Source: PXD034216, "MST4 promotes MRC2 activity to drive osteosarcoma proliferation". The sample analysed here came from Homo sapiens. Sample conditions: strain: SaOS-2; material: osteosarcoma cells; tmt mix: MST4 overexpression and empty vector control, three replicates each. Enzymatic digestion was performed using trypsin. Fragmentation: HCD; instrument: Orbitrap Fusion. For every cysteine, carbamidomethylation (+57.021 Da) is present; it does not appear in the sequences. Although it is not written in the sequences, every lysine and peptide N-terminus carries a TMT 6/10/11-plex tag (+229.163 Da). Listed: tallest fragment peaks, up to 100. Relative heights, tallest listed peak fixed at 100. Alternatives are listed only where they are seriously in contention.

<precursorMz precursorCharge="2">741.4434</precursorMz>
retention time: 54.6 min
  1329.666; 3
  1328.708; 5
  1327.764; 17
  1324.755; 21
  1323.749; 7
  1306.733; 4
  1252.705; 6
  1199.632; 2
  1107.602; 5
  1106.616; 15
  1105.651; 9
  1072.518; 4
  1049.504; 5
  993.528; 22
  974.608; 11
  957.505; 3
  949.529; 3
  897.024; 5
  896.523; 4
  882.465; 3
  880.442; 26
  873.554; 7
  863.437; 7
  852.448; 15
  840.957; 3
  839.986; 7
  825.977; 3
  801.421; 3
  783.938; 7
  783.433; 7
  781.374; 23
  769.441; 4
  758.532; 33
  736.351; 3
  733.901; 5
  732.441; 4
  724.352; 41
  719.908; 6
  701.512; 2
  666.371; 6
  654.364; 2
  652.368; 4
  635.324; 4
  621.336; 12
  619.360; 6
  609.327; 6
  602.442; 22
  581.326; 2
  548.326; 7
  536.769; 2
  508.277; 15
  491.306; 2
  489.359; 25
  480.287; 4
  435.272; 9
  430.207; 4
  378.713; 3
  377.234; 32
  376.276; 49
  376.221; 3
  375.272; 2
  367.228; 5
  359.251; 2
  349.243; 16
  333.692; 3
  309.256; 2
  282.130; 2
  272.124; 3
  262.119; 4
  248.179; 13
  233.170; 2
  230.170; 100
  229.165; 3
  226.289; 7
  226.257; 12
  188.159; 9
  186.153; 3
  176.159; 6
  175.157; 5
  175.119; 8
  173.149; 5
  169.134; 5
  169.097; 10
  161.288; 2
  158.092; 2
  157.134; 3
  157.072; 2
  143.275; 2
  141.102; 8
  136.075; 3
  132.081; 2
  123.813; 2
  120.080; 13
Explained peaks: 376.276: y1, 489.359: y2, 602.442: y3, 701.512: y4, 758.532: y5, 873.554: y6, 974.608: y7, 1105.651: y8, 377.234: b1, 508.277: b2, 609.327: b3, 724.352: b4, 781.374: b5, 880.442: b6, 993.528: b7, 1106.616: b8, 359.251: y1-17, 349.243: a1, 480.287: a2, 581.326: a3, 852.448: a6, 732.441: precursor-18^2, 272.124: internal-DGV, 120.080: imm F, 230.170: intact tag
Best hit: FMTDGVLLK [very strong]
Calculated monoisotopic mass: 1480.8729 Da | Share of listed intensity explained: 59% | Bond coverage: 8 of 8 | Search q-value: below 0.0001 | Organism: Homo sapiens